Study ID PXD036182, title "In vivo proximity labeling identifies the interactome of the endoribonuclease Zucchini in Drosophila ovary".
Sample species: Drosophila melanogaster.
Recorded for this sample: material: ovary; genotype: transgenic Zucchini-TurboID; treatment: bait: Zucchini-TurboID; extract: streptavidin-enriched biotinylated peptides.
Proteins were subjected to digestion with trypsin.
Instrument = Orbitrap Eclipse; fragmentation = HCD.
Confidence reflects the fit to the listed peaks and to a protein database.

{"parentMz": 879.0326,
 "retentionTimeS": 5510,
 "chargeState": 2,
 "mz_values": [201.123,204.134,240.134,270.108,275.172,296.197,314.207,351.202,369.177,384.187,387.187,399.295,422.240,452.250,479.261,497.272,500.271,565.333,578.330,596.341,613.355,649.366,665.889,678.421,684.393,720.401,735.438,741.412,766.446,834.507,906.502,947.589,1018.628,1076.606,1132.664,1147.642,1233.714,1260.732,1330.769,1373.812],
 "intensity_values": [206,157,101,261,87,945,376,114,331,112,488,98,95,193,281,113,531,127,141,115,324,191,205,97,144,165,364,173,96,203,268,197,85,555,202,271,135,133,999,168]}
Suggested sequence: LSLLPTNALVGLITFGK (99%)
Molecular formula: C83H141N19O22
Theoretical neutral mass: 1756.0499 Da
Mass error: +0.4 ppm
Intensity explained: 50%
Protein's organism: Drosophila melanogaster
Neutral mass: 1756.051 Da
Cleavage: one end was not made by the enzyme
Residues the ladder does not order: L1-S2, G16-K17
Ion assignments:
  204.134 y2
  351.202 y3
  452.250 y4
  565.333 y5
  678.421 y6
  735.438 y7
  834.507 y8
  947.589 y9
  1018.628 y10
  1132.664 y11
  1233.714 y12
  1330.769 y13
  665.889 y13++
  201.123 b2
  314.207 b3
  296.197 b3-H2O
  384.187 int PTNA
  497.272 int PTNAL
  596.341 int PTNALV